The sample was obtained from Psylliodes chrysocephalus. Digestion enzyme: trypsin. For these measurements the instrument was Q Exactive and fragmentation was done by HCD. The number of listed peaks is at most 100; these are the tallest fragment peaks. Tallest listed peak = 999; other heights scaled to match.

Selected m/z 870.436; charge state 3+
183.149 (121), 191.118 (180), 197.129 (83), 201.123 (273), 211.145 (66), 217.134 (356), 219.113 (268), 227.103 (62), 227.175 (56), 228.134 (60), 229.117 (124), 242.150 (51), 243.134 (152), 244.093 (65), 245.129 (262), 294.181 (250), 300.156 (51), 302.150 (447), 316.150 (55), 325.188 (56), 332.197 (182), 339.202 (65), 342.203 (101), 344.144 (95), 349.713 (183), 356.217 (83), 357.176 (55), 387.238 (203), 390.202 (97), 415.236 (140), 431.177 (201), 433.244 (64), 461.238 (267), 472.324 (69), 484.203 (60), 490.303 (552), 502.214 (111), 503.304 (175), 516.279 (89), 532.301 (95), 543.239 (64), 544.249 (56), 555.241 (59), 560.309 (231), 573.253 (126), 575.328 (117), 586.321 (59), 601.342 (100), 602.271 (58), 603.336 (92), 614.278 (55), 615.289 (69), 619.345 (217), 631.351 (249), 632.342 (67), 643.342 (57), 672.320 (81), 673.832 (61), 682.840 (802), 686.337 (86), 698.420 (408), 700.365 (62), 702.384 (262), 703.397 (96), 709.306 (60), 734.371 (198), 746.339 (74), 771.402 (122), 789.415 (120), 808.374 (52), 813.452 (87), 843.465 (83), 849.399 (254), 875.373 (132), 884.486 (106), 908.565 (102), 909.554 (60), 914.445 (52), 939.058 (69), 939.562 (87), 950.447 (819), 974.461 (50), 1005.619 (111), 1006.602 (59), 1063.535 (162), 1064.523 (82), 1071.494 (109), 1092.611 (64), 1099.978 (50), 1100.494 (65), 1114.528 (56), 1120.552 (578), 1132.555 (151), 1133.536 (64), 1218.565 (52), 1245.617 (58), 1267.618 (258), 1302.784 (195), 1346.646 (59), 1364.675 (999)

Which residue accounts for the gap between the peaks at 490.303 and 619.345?
They sit 129.042 apart, and that matches glutamate (E) (residue mass 129.043).

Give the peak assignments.
  183.149 IP-CO internal
  191.118 a2
  197.129 y3(2+)
  201.123 SI internal
  211.145 IP internal
  217.134 PF-CO internal
  219.113 b2
  227.103 EP internal
  229.117 EV internal
  242.150 VAA internal
  243.134 LE internal
  245.129 PF internal
  294.181 y2
  300.156 EVA internal
  302.150 PFG internal
  316.150 SID internal
  332.197 b3
  342.203 LEV internal
  344.144 IDD internal
  390.202 FLE internal
  415.236 IPFG internal
  431.177 SIDD internal
  433.244 a4
  461.238 b4
  490.303 y4
  516.279 PFGIT internal
  560.309 b5
  619.345 y5
  631.351 b6
  673.832 y12-H2O(2+)
  682.840 y12(2+)
  702.384 b7
  734.371 y6
  771.402 b8-H2O
  789.415 b8
  849.399 y7
  884.486 b9-H2O
  950.447 y8
  1063.535 y9
  1120.552 y10
  1132.555 b11
  1267.618 y11
  1364.675 y12

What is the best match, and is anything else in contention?
AFLEVAASIDDIPFGITDDEPVFK [almost certain]

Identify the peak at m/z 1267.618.
The ion y11 gives the peak at m/z 1267.618; it corresponds to the last 11 residues (FGITDDEPVFK), charge 1+.

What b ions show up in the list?
b2, b3, b4, b5, b6, b7, b8 and b11.

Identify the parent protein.
Protein disulfide-isomerase (PSYICH_LOCUS9341, A0A9P0GF67), residues 171 to 194.